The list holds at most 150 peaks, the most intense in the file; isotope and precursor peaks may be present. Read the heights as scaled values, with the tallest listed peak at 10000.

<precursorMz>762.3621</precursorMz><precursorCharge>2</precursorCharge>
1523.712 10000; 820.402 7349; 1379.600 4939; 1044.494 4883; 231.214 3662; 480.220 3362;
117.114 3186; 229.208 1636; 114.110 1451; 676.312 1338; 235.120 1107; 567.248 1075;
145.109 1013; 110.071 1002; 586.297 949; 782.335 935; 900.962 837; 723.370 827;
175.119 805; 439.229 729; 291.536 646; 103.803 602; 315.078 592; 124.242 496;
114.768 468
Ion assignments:
ion	m/z
y1 +R	175.119
y3 +YT	439.229
y4 +F	586.297
y6 +PH	820.402
y8 +SH	1044.494
b3 +[+144.1021]-YGD	480.220
b4 +S	567.248
precursor	1523.712
int. HP	235.120
immonium H	110.071
tag ion	145.109
tag reporter	114.110
tag reporter	117.114
Leading candidate: [+144.1021]-YGDSHPHFYTR, 99%
Intensity explained: 68%
Backbone bonds with an ion: 6 of 10
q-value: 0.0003
Observed mass: 1522.710 Da
Residues the ladder does not order: Y1-D3, P6-H7, Y9-T10

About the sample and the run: The study covers Triticum aestivum and Triticum turgidum subsp. durum. Flour extracted with 50% 1-propanol/Tris/DTT (total extractable protein), acetone precipitation, trypsin digestion, iTRAQ 4-plex labelling, high-pH RP fractionation into 12 fractions, nanoLC on PepMap C18 with Q Exactive HF DDA. Sample conditions: material: wholemeal flour (grain); extract: total extractable protein (50% 1-propanol, Tris-HCl, DTT), tryptic peptides; itraq mix: control cultivar (114, 116) and ATI-silenced line (115, 117). The digest was prepared with trypsin. Acquisition was done on Q Exactive HF.